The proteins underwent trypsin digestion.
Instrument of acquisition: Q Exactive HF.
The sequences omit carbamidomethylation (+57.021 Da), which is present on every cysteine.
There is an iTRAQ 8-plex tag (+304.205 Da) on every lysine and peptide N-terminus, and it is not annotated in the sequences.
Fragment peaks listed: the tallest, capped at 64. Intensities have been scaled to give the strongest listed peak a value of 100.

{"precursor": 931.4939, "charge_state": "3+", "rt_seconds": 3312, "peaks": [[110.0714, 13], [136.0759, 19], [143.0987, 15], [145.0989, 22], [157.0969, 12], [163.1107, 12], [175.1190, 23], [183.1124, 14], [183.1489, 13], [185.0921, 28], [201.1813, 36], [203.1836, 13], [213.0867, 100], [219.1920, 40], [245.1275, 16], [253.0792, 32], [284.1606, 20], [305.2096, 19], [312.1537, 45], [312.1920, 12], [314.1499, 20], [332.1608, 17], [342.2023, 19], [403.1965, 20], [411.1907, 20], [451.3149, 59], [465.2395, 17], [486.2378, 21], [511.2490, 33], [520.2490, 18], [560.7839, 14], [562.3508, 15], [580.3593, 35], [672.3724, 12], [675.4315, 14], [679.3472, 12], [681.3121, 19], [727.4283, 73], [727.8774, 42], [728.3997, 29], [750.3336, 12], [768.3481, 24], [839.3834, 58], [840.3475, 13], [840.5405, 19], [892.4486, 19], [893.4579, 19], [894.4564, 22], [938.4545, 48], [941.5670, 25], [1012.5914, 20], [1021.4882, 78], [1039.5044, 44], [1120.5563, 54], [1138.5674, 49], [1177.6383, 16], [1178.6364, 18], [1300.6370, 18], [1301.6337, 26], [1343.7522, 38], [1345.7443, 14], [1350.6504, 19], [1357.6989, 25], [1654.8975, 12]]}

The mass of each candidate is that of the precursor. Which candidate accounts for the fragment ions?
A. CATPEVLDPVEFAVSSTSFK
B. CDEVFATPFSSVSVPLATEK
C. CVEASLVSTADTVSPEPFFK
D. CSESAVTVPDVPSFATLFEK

The answer is CSESAVTVPDVPSFATLFEK, option D.

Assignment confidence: 99%
Assignments: [(213.0867, "int(PD)"), (1021.4882, "b7-H2O"), (727.4283, "y3"), (451.3149, "y1"), (839.3834, "b5"), (1120.5563, "b8-H2O"), (1138.5674, "b8"), (938.4545, "b6"), (312.1537, "int(VPD)"), (1039.5044, "b7"), (1343.7522, "y9"), (580.3593, "y2"), (185.0921, "int(PS)"), (941.5670, "y5"), (768.3481, "b4"), (403.1965, "int(PSFA)"), (314.1499, "int(PSF-H2O)"), (284.1606, "int(VPS)"), (1012.5914, "y6"), (305.2096, "cleaved tag"), (681.3121, "b3"), (1350.6504, "b10"), (465.2395, "b1"), (332.1608, "int(PSF)"), (562.3508, "y2-H2O"), (1654.8975, "y12"), (157.0969, "int(PS-CO)"), (672.3724, "y9^2"), (750.3336, "b4-H2O")]